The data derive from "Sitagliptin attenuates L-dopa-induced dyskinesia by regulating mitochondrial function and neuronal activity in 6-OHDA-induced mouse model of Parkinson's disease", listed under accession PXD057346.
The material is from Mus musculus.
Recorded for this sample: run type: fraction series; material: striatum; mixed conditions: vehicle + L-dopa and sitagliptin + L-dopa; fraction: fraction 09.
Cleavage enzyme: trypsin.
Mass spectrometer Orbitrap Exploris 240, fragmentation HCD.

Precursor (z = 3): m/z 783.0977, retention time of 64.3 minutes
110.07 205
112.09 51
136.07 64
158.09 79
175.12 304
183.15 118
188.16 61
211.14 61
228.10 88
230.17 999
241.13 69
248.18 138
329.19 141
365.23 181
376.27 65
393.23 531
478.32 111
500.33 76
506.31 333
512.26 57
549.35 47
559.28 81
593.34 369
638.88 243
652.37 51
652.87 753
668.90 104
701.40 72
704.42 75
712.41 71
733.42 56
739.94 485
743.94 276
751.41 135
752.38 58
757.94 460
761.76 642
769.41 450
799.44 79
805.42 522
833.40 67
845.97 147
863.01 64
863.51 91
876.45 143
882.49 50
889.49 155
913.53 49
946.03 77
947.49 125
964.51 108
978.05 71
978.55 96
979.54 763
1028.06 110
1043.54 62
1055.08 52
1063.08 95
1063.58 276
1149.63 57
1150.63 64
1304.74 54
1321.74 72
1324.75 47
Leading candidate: [+229.1629]-YISPDAAK[+229.1629]PIPITEAM[+15.9949]R - 99%
Calculated monoisotopic mass: 2346.3023 Da | Share of listed intensity explained: 68% | Bonds covered: 13 of 16 | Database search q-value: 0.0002 | Protein: A-kinase anchor protein 10, mitochondrial (Akap10, O88845) | Position in protein: 305-321 | Protein's organism: Mus musculus
Peak identities:
R-NH3 immonium: 112.09
Y immonium: 136.07
y_1-NH3: 158.09
y_1: 175.12
cleaved tag: 230.17
y_3-CH4SO: 329.19
a_1: 365.23
b_1: 393.23
a_2: 478.32
int. AAK[+229.1629]: 500.33
b_2: 506.31
int. PITEA: 512.26
y_5-CH4SO: 559.28
b_3: 593.34
b_8++: 652.87
b_9++: 701.40
int. PDAAK[+229.1629]: 712.41
b_10++: 757.94
p-CH4SO+++: 761.76
y_7-CH4SO: 769.41
b_5: 805.42
y_7: 833.40
b_12++: 863.01
b_12++ M+1: 863.51
b_6: 876.45
y_8-CH4SO: 882.49
b_13++: 913.53
b_7: 947.49
b_14++: 978.05
b_14++ M+1: 978.55
y_9-CH4SO: 979.54
y_9: 1043.54
b_8: 1304.74